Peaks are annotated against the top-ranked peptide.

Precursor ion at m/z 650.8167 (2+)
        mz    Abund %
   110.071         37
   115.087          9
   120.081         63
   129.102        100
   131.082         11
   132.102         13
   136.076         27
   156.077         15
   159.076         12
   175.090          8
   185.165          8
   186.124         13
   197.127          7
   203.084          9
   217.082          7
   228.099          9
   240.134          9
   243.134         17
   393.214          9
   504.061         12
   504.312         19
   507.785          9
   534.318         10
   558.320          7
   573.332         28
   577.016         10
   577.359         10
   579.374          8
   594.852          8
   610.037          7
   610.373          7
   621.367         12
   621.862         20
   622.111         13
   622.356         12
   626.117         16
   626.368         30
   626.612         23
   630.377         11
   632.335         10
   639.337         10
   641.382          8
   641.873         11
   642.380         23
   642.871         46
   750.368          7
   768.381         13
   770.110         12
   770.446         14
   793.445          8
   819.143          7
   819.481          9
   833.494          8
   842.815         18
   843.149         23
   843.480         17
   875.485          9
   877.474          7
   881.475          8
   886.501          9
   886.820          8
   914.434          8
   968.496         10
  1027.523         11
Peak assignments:
y(1) +L: 132.102
y(5): 639.337
y(6) +E: 768.381
y(7) +L: 881.475
y(8) +S: 968.496
b(2) +AS: 159.076
y(2)-H2O: 243.134
y(6)-H2O: 750.368
b(3)-H2O: 228.099
a(2): 131.082
imm(Y): 136.076
Call: ASSSSLEKSYEL (strong, 90%)
Modifications: none; Formula: C55H89N13O23; Calculated monoisotopic mass: 1299.6194 Da; Mass error: -0.4 ppm; Bond coverage: 6 of 11; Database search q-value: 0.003; Order not fixed by the main ion series: A1-S2, K8-E11

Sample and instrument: The study's record names Escherichia coli and Homo sapiens. No protease was added before measurement. The measurements used Orbitrap Exploris 480 as the mass spectrometer and HCD for fragmentation.